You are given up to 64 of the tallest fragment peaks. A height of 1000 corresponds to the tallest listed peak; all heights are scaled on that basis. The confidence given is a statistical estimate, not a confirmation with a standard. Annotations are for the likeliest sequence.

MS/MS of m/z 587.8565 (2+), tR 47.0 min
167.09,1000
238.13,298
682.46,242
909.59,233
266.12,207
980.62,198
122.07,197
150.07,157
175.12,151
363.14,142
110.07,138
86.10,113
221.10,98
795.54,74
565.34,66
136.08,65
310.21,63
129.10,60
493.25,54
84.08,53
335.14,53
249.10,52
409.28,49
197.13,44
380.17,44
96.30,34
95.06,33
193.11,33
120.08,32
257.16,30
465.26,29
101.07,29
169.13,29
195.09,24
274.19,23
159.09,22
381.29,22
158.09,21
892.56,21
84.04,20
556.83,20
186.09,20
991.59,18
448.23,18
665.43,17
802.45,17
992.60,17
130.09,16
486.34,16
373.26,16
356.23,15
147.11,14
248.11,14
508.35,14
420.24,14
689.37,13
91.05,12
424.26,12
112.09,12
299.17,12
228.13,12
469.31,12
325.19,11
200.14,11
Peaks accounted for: 175.12 y1+, 274.19 y2+, 373.26 y3+, 486.34 y4+, 682.46 y6+, 795.54 y7+, 909.59 y8+, 980.62 y9+, 266.12 b2+, 380.17 b3+, 493.25 b4+, 689.37 b6+, 158.09 y1-NH3+, 257.16 y2-NH3+, 356.23 y3-NH3+, 665.43 y6-NH3+, 892.56 y8-NH3+, 248.11 b2-H2O+, 363.14 b3-NH3+, 167.09 a1+, 238.13 a2+, 465.26 a4+, 169.13 int(PV-CO), 186.09 int(AN), 197.13 int(PV), 200.14 int(NL-CO), 228.13 int(NL), 299.17 int(ANL), 310.21 int(LPV), 325.19 int(NLP), 409.28 int(PVLV), 424.26 int(NLPV), 508.35 int(PVLVV), 86.10 Imm-L/I, 110.07 Imm-H, 112.09 Imm-R-NH3
Top candidate: H[+57.0215]ANLPVLVVR (0.45); else [+57.0215]-HANLPVLVVR (0.40)
Source protein: Universal stress protein G (uspG, Q8XBT3); Residues: 133-142; Protein's organism: Escherichia coli; Neutral mass: 1173.698 Da

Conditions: Origin (species): Escherichia coli. Protease for the digest: trypsin. Mass spectrometer Q Exactive, fragmentation HCD.